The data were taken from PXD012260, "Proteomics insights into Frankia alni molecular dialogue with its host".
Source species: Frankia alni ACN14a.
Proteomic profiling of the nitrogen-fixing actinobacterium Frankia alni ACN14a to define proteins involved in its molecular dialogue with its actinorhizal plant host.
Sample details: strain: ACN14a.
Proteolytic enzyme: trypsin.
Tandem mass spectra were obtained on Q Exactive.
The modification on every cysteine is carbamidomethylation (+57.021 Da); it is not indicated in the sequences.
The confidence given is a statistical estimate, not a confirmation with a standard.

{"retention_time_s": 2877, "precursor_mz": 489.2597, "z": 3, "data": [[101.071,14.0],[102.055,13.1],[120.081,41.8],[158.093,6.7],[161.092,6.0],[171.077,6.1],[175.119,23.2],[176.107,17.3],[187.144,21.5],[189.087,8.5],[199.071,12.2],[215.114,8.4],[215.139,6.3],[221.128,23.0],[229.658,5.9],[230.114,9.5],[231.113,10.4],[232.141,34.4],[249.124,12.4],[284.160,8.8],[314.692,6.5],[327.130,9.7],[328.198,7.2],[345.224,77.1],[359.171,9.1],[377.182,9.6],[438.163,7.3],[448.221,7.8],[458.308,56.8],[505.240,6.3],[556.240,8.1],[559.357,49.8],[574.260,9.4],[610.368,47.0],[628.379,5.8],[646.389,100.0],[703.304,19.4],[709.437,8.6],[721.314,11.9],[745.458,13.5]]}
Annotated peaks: [(175.119, "y1"), (232.141, "y2"), (345.224, "y3"), (458.308, "y4"), (229.658, "y4²⁺"), (559.357, "y5"), (646.389, "y6"), (745.458, "y7"), (249.124, "b2"), (377.182, "b3"), (448.221, "b4"), (505.240, "b5"), (721.314, "b7"), (158.093, "y1-NH3"), (215.114, "y2-NH3"), (328.198, "y3-NH3"), (628.379, "y6-H2O"), (314.692, "y6-H2O²⁺"), (231.113, "b2-H2O"), (359.171, "b3-H2O"), (574.260, "b6-H2O"), (703.304, "b7-H2O"), (221.128, "a2"), (161.092, "int(ST-CO)"), (171.077, "int(ST-H2O)"), (187.144, "int(TL-CO)"), (189.087, "int(ST)"), (215.139, "int(TL)"), (230.114, "int(TQ)"), (101.071, "immonium Q"), (102.055, "immonium E"), (120.081, "immonium F")]
Proposed peptide: FTQAGSEVSTLLGR (confidence 0.99)
PTMs: none
Elemental formula: C63H104N18O22
Calculated mass: 1464.7573 Da
Error: +0.0 ppm
Source protein: ATP synthase subunit beta (atpD, Q0RDB4)
Location: 267-280
Stretches of unproven order: F1-T2, S6-E7